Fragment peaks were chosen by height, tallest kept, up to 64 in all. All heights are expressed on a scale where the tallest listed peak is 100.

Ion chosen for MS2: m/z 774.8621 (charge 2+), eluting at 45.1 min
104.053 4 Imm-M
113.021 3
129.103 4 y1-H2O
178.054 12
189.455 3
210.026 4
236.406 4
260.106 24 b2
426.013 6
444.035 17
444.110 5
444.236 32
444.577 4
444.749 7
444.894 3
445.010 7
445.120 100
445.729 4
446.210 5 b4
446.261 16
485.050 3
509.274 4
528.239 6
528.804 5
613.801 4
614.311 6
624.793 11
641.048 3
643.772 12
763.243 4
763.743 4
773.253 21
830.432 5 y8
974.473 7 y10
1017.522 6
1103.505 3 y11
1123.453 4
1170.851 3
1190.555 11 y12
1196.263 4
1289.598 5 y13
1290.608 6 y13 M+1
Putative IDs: {"MQVSEGSPEEGSLAK": "high"}
Modified residues: none
Backbone bonds with an ion: 5 of 14
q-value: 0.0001
Source protein: Glutamate-rich protein 3 (ERICH3, Q5RHP9)
Taxon: Homo sapiens
Stretches of unproven order: M1-Q2, G6-S7, P8-K15

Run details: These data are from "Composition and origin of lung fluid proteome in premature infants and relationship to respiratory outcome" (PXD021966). The analysed material came from Homo sapiens. Recorded for this sample: material: tracheal aspirate; clinical group: intubated premature infant with lung injury. Protein cleavage by trypsin. Mass spectrometer Q Exactive, fragmentation HCD.